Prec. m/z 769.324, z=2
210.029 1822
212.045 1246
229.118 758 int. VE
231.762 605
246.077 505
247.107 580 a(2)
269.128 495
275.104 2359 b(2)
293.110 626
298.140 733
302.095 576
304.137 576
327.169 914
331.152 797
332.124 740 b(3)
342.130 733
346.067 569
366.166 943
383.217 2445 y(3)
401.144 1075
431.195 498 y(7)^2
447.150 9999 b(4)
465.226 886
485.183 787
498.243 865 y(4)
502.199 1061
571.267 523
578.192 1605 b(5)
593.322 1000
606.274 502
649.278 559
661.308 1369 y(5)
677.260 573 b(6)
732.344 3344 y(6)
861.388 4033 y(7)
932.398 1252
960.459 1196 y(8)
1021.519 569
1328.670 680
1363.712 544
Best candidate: [Gln->pyro-Glu]-QYGDMVEAYDHAR
Assignment confidence: 99%
Next best: none found
Modified residues: cyclisation to pyroglutamate on the N-terminus | Elemental formula: C66H92N18O23S | Theoretical neutral mass: 1536.6303 Da | Explained intensity: 60% | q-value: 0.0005 | Precursor neutral mass: 1536.633 Da

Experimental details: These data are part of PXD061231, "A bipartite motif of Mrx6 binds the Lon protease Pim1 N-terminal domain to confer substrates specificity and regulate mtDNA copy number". Organism: Saccharomyces cerevisiae. Experimental condition: material: mitochondria. The proteins underwent trypsin digestion. Acquisition was done on impact II. Fragments with a clear isotope pattern were recalculated as singly charged ions.